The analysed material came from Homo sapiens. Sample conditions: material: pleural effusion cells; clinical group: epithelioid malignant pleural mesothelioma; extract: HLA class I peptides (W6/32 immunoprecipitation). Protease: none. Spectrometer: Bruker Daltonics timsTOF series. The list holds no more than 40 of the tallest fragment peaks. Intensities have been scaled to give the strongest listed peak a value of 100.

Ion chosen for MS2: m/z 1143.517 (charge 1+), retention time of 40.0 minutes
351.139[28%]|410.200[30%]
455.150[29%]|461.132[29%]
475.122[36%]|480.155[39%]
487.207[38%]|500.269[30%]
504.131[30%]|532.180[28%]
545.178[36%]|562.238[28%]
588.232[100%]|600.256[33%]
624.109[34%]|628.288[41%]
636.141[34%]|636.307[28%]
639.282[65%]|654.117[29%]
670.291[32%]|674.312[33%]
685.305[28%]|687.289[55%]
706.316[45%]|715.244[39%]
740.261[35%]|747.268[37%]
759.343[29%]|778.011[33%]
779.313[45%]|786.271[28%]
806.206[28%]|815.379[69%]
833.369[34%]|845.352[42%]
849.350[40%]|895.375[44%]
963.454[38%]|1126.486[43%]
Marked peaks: 410.200: y(3) | 562.238: b(5) | 639.282: y(6) | 849.350: b(8) | 1126.486: parent-NH3
Top candidate: EEVFGTADLY [0.90]
Theoretical neutral mass: 1142.5132 Da | Matched intensity: 14% | Cleavages seen: 4 of 9 | Protein: DnaJ homolog subfamily C member 9 (DNAJC9, Q8WXX5) | Location: 8-17 | Species: Homo sapiens | Measured neutral mass: 1142.510 Da